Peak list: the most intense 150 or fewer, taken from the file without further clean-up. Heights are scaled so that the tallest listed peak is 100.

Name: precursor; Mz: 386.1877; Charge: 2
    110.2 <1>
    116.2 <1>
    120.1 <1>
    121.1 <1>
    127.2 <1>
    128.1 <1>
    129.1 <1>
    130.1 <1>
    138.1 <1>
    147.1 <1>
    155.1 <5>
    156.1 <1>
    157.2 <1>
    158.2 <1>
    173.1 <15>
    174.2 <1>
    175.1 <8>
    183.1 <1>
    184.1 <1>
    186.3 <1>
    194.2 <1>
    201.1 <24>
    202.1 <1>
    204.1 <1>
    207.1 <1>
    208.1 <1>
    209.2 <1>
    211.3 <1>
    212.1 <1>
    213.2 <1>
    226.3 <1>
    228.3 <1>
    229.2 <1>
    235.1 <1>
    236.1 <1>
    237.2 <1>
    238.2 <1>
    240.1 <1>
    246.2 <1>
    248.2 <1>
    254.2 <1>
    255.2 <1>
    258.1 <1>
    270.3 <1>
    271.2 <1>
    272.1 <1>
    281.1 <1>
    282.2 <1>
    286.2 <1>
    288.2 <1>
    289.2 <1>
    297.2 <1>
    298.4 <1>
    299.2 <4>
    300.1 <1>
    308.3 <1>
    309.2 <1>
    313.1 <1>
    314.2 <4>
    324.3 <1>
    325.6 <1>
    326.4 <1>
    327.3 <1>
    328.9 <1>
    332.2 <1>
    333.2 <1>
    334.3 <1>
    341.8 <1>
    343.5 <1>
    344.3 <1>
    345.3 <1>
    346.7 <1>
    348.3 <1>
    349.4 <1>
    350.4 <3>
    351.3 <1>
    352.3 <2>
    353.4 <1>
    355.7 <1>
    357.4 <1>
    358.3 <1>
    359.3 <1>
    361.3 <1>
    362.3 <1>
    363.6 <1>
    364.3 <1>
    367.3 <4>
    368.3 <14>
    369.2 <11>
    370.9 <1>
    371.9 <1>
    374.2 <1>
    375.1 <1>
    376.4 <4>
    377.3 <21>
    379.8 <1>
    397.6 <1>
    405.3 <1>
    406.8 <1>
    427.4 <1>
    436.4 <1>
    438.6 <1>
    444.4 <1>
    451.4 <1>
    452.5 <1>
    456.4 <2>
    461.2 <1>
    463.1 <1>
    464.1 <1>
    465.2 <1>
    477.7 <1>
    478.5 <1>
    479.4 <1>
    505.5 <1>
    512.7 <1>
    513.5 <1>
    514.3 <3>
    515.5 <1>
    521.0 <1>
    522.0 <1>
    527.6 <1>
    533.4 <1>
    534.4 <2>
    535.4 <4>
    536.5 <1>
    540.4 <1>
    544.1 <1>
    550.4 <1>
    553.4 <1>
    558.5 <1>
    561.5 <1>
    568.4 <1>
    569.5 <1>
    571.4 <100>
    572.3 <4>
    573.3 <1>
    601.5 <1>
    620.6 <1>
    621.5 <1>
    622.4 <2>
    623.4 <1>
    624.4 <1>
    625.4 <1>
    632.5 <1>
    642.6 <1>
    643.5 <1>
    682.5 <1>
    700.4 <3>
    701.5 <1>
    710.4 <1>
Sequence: AEGFYGK
Chance of being right: 0.99
Molecular formula: C36H50N8O11
Precursor error: +1.2 ppm
Bond coverage: 4 of 6
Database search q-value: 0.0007
From protein: Multifunctional fusion protein (secD, A0A1M6EX27)
Taxon: Butyrivibrio fibrisolvens
Residues whose order the peaks leave open: Y5-K7
Fragment matches: 571.4 (y_5), 201.1 (b_2), 173.1 (a_2), 572.3 (y_5 13C), 367.3 (y_3), 700.4 (y_6), 514.3 (y_4), 701.5 (y_6 13C), 515.5 (y_4 13C)

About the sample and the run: Recorded for this sample: medium: YCFA medium. Digestion: trypsin. The fragmentation method was CID. MS2 resolution: low (0.5 m/z tolerance).